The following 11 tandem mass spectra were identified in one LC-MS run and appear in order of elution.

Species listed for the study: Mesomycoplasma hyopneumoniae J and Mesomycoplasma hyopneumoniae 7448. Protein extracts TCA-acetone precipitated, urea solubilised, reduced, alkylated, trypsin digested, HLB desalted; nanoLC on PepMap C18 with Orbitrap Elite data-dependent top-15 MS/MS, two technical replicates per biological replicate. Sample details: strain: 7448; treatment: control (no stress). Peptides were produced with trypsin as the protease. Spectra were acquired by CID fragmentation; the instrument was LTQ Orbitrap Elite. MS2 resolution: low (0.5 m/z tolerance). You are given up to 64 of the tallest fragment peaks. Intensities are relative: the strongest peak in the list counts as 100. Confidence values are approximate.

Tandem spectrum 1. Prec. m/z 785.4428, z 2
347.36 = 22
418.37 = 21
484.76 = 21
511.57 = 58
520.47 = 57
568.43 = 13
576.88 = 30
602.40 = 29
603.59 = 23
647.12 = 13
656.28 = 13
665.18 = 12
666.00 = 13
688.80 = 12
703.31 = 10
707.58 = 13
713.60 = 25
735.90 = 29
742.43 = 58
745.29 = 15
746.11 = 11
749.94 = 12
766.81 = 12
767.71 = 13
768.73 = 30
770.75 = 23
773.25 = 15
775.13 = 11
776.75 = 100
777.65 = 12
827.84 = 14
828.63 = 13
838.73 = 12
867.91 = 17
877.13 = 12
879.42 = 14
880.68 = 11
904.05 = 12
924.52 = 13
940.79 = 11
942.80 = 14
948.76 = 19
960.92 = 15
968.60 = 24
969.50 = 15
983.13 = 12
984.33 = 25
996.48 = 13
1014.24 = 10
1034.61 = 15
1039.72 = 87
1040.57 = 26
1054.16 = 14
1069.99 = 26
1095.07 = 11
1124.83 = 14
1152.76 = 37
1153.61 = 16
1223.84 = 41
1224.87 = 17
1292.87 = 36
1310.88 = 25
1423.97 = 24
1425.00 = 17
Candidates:
1. RQLETNPEAIASIK - firm
PTMs: none
Mass error: +12.0 ppm
Intensity explained: 48%
What each peak is:
347.36	y3
418.37	y4
602.40	y6
942.80	y9
707.58	y13++
742.43	b6
968.60	b8
1039.72	b9
520.47	b9++
1152.76	b10
1223.84	b11
1310.88	b12
1423.97	b13
1292.87	b12-H2O
776.75	precursor-H2O++
969.50	b8 isotope
1040.57	b9 isotope
1153.61	b10 isotope
1224.87	b11 isotope
1425.00	b13 isotope

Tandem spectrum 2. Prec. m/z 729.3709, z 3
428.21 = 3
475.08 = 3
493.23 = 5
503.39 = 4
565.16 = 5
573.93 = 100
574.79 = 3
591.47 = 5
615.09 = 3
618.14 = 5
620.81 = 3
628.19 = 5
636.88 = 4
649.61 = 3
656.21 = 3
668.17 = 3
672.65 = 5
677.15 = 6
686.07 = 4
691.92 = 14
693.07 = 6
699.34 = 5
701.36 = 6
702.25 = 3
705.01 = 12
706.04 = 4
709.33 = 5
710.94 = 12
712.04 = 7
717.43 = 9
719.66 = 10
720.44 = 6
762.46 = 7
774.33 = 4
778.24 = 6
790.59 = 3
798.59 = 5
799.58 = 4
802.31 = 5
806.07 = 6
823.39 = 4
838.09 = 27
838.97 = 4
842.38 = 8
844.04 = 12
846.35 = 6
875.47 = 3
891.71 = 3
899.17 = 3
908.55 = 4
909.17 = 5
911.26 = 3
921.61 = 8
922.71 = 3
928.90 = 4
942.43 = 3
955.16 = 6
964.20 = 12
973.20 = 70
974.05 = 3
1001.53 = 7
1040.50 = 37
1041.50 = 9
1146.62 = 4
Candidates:
1. IKEEYDFDPKSDKMALTR - firm
PTMs: none
Mass error: +8.4 ppm
Intensity explained: 54%
What each peak is:
591.47	y5
719.66	y6
921.61	y8
1146.62	y10
573.93	y10++
705.01	y12++
762.46	y13++
844.04	y14++
973.20	y16++
691.92	y17+++
1040.50	b8
964.20	y16-H2O++
922.71	y8 isotope
1041.50	b8 isotope

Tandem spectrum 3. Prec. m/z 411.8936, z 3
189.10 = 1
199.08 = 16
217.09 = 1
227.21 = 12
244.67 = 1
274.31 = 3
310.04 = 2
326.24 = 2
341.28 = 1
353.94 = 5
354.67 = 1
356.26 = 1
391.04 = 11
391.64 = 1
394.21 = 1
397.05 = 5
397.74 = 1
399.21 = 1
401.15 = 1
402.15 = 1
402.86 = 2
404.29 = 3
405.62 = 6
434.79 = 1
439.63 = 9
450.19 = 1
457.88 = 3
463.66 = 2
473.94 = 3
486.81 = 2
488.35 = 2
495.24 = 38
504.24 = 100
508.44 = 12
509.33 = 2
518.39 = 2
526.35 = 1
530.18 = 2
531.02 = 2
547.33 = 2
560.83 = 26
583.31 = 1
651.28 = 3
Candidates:
1. LLEAGVYFGHK - firm
PTMs: none
Mass error: +2.9 ppm
Intensity explained: 71%
What each peak is:
651.28	y5
404.29	y7++
439.63	y8++
504.24	y9++
560.83	y10++
227.21	b2
495.24	y9-H2O++
199.08	a2

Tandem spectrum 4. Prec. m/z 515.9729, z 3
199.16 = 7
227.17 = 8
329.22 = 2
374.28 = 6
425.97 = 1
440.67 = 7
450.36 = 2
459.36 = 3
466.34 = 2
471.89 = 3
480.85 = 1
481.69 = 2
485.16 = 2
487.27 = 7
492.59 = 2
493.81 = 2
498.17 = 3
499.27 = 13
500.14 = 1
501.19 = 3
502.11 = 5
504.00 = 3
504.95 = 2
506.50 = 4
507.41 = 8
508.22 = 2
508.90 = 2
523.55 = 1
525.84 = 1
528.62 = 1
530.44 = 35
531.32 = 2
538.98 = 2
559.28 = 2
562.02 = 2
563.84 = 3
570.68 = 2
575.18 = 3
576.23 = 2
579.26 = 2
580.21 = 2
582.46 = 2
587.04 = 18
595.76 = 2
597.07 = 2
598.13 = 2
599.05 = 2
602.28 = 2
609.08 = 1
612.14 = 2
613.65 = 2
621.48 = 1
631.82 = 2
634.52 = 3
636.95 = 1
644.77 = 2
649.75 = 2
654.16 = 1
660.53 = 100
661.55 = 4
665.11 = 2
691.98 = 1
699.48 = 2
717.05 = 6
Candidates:
1. ILFIGAPGSGKGTISK - good
PTMs: none
Mass error: +2.7 ppm
Intensity explained: 56%
What each peak is:
466.34	y10++
530.44	y12++
587.04	y13++
660.53	y14++
717.05	y15++
227.17	b2
374.28	b3
199.16	a2

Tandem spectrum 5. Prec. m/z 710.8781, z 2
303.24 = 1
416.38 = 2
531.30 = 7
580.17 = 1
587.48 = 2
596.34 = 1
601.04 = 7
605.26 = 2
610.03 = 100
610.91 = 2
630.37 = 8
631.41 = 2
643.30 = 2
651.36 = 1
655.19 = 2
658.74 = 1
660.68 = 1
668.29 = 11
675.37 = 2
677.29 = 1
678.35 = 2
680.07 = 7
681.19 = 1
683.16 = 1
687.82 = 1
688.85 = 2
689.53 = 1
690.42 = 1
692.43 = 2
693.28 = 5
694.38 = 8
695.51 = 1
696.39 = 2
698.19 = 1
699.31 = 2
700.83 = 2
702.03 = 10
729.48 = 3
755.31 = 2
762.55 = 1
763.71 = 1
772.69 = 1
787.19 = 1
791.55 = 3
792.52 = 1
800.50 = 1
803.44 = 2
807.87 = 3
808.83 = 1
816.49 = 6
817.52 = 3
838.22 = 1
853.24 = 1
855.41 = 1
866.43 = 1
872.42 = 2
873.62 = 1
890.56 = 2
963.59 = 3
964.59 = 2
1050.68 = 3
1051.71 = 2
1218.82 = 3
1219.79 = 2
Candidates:
1. TTPASFSVVDIQR - firm
PTMs: none
Mass error: +4.1 ppm
Intensity explained: 63%
What each peak is:
531.30	y4
630.37	y5
729.48	y6
816.49	y7
963.59	y8
1050.68	y9
610.03	y11++
692.43	b7
791.55	b8
601.04	y11-H2O++
587.48	b6-H2O
702.03	precursor-H2O++
631.41	y5 isotope
792.52	b8 isotope
817.52	y7 isotope
964.59	y8 isotope
1051.71	y9 isotope

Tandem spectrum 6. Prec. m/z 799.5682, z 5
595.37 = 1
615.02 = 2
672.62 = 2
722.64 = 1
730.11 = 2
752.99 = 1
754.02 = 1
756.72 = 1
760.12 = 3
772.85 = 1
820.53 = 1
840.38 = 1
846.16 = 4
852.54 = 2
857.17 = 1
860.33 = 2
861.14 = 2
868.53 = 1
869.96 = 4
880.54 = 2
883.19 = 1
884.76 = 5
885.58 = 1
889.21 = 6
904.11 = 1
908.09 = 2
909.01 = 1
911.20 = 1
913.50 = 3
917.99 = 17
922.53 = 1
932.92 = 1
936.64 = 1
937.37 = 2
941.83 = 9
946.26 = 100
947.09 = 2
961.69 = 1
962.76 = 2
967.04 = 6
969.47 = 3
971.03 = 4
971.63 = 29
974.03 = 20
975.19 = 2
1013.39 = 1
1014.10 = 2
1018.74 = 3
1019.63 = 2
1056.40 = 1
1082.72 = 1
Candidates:
1. LTLDQEEKDDSNAEELKNTTNFDDFDENKPTYSK - good
PTMs: none
Mass error: +3.1 ppm
Intensity explained: 4%
What each peak is:
615.02	y10++
1018.74	y17++
971.03	b17-H2O++

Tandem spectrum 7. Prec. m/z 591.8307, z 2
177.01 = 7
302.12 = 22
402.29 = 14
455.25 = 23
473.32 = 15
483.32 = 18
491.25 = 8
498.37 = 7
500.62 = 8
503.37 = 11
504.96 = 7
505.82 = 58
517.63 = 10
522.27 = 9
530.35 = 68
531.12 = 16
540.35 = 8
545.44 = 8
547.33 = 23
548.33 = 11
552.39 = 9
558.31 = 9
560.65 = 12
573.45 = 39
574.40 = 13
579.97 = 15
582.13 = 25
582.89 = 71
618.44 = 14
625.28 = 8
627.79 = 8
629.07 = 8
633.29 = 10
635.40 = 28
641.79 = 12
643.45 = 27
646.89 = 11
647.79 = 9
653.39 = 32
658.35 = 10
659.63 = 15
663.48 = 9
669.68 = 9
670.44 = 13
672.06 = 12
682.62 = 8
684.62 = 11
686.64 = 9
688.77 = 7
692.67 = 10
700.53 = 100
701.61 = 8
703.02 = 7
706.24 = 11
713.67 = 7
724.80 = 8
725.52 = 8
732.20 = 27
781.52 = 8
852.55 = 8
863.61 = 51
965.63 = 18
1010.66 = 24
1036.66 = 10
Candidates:
1. ATFYGIGAAIAK - firm
PTMs: none
Mass error: +2.0 ppm
Intensity explained: 55%
What each peak is:
402.29	y4
473.32	y5
530.35	y6
643.45	y7
700.53	y8
863.61	y9
1010.66	y10
505.82	y10++
483.32	b4
540.35	b5
653.39	b6
781.52	b8
852.55	b9
965.63	b10
1036.66	b11
302.12	b3-H2O
522.27	b5-H2O
635.40	b6-H2O
455.25	a4
582.89	precursor-H2O++
701.61	y8 isotope

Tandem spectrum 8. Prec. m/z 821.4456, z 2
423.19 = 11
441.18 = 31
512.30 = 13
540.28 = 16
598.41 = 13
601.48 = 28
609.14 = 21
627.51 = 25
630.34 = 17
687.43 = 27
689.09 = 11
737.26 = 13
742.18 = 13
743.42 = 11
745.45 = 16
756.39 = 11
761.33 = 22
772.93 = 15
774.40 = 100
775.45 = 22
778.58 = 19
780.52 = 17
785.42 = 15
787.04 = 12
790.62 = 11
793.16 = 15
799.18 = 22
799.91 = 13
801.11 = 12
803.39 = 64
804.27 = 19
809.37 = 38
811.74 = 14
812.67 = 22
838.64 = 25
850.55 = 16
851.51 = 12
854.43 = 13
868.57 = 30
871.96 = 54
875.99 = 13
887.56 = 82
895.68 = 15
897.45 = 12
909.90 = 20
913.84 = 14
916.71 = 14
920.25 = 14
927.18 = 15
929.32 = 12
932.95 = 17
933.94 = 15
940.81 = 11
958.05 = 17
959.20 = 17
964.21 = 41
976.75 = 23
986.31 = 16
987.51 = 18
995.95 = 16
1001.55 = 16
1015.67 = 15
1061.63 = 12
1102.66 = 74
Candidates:
1. [-17.0265]-QITDVSKISGLVNER - firm
PTMs: cyclisation to pyroglutamate on the N-terminus
Mass error: +2.0 ppm
Intensity explained: 36%
What each peak is:
630.34	y5
687.43	y6
774.40	y7
887.56	y8
1015.67	y9
1102.66	y10
601.48	y11++
441.18	b4
540.28	b5
868.57	b8
423.19	b4-H2O
850.55	b8-H2O
512.30	a5
812.67	precursor-H2O++
775.45	y7 isotope

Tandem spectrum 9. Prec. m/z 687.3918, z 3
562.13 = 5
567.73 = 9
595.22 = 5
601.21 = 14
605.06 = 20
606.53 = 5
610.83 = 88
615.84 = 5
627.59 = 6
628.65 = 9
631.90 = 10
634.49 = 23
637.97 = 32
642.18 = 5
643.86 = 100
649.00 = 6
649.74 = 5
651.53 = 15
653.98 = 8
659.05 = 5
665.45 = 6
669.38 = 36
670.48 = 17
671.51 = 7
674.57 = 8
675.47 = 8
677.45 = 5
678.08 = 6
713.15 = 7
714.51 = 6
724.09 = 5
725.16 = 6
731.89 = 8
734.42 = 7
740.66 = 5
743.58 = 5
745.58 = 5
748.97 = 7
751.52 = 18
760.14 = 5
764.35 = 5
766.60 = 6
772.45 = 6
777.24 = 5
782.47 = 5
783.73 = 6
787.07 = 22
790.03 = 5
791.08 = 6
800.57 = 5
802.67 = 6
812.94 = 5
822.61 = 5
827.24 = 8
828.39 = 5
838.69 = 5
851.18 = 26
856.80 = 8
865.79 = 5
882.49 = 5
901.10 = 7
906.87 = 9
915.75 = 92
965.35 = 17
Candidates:
1. EIREKGYLKIASLAQEVL - firm
PTMs: none
Mass error: -6.9 ppm
Intensity explained: 47%
What each peak is:
651.53	b11++
751.52	b13++
787.07	b14++
851.18	b15++
567.73	b15+++
915.75	b16++
610.83	b16+++
965.35	b17++
643.86	b17+++

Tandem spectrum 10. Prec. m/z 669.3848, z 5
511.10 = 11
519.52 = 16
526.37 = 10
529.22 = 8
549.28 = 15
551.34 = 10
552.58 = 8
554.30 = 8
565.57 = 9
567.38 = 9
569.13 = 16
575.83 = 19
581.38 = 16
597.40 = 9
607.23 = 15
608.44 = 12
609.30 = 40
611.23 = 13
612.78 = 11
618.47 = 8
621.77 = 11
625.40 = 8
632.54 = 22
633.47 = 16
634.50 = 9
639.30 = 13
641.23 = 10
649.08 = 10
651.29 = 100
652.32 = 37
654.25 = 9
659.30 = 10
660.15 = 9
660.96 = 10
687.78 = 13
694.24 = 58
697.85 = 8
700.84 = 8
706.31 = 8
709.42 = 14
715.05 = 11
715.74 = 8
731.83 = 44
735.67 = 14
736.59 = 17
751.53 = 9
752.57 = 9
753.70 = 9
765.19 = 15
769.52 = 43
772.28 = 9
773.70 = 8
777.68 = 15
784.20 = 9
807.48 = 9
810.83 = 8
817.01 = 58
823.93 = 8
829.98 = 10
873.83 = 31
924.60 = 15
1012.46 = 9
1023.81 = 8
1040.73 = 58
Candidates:
1. AVDPSIKNVIIIGGGYIGIELLEAFHKYGKK - good
PTMs: none
Mass error: +3.7 ppm
Intensity explained: 33%
What each peak is:
817.01	y14++
873.83	y15++
1040.73	y19++
694.24	y19+++
769.52	y21+++
924.60	b9
519.52	b10++
632.54	b12++
731.83	y20+++ or y12++
807.48	b8-H2O or y22+++

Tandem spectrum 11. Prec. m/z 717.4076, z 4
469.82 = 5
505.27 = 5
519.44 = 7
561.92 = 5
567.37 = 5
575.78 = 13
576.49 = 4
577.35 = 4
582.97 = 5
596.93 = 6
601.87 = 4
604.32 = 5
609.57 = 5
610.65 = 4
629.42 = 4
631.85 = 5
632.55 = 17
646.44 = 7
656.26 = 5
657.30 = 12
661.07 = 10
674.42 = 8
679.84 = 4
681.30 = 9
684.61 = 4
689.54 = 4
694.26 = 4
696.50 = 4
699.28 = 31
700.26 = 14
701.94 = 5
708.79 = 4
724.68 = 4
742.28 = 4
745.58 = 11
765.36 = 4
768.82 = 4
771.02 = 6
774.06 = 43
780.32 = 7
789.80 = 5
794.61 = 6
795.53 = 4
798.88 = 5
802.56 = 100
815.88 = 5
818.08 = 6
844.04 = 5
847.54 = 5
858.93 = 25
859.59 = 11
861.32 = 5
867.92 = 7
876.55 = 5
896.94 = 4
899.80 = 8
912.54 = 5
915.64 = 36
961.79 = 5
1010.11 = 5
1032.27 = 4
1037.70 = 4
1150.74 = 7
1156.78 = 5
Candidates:
1. AVDPSIKNVIIIGGGYIGIELLEAFHK - good
PTMs: none
Mass error: +0.3 ppm
Intensity explained: 48%
What each peak is:
1156.78	y10
745.58	y13++
774.06	y14++
802.56	y15++
858.93	y16++
915.64	y17++
1037.70	b10
1150.74	b11
575.78	b11++
632.55	b12++
661.07	b13++
681.30	y19+++ or b14-NH3++